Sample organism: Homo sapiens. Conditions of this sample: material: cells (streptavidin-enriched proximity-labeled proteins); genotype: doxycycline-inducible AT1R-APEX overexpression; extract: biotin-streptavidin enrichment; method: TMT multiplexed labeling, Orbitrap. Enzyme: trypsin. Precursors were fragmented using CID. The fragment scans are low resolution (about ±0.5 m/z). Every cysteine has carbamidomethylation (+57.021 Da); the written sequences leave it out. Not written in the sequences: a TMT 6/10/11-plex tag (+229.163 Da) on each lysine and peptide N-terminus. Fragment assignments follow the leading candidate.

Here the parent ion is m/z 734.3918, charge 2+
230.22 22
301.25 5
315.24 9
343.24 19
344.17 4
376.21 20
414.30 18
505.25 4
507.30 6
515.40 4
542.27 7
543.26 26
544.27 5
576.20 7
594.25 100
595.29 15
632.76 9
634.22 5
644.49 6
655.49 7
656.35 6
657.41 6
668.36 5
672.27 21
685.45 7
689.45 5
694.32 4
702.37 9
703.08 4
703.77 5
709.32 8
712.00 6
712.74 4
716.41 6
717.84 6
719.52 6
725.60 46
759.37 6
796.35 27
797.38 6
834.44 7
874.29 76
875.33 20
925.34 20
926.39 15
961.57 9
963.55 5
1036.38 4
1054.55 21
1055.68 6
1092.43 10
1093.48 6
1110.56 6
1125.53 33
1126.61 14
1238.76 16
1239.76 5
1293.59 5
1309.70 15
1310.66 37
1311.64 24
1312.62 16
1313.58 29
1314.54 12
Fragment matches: 376.21 y1 +K; 507.30 y2 +M; 594.25 y3 +S; 709.32 y4 +D; 796.35 y5 +S; 925.34 y6 +E; 1054.55 y7 +E; 1125.53 y8 +A; 343.24 b1 +L; 414.30 b2 +A; 543.26 b3 +E; 672.27 b4 +E; 759.37 b5 +S; 874.29 b6 +D; 1092.43 b8 +SM; 576.20 y3-H2O; 1036.38 y7-H2O; 315.24 a1; 515.40 a3; 725.60 parent-H2O(2+); 544.27 b3 iso1; 595.29 y3 iso1; 797.38 y5 iso1; 875.33 b6 iso1; 1055.68 y7 iso1; 1093.48 b8 iso1; 1126.61 y8 iso1
Leading candidate: LAEESDSMK
P(correct): 0.99
Close rivals: none found
Mods: only the fixed ones; Molecular formula: C56[13C]8H108N12[15N]2O22S; Theoretical neutral mass: 1466.7692 Da; Precursor mass error: -0.1 ppm; Matched intensity: 61%; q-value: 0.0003; Source protein: Arsenite methyltransferase (AS3MT, Q9HBK9)